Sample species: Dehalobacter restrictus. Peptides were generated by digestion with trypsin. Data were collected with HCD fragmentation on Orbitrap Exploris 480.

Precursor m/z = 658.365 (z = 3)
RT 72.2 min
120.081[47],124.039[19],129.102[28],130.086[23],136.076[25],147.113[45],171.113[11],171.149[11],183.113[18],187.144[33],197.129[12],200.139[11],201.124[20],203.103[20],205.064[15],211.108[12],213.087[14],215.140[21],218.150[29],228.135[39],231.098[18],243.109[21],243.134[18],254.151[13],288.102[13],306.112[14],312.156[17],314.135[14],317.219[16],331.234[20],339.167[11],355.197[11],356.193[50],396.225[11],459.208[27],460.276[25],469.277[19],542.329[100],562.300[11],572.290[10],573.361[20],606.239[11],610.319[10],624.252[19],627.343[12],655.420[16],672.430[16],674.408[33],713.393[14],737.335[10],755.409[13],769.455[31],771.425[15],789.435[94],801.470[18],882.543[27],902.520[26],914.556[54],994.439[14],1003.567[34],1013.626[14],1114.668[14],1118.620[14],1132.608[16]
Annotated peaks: y(1) +K = 147.113; y(2) +A = 218.150; y(3) +I = 331.234; y(4) +E = 460.276; y(5) +I = 573.361; y(6) +T = 674.408; y(7) +D = 789.435; y(8) +L = 902.520; y(9) +T = 1003.567; y(10) +E = 1132.608; b(2) +LN = 228.135; b(3) +Q = 356.193; b(4) +I = 469.277; b(6) +GT = 627.343; y(1)-H2O = 129.102; y(1)-NH3 = 130.086; y(2)-NH3 = 201.124; y(7)-H2O = 771.425; b(2)-NH3 = 211.108; b(3)-NH3 = 339.167; b(6)-NH3 = 610.319; a(2) = 200.139; int(ETLD) = 459.208
Possible identities:
1. LNQIGTLTETLDTIEIAK (confident, 99%)
Formula: C86H149N21O31; Intensity explained: 43%; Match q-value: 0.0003; Protein: Enolase (eno, A0A857DMN4); Residues: 338-355; Taxon: Dehalobacter restrictus
Probable second peptide in the scan: TTEEYIQEVLNIPQGLK/3 at m/z 659.02, with b(2) = 203.103; y(3) = 317.219; y(5) = 542.329; b(5) = 624.252; b(6) = 737.335; y(7) = 769.455; y(8) = 882.543; b(8) = 994.439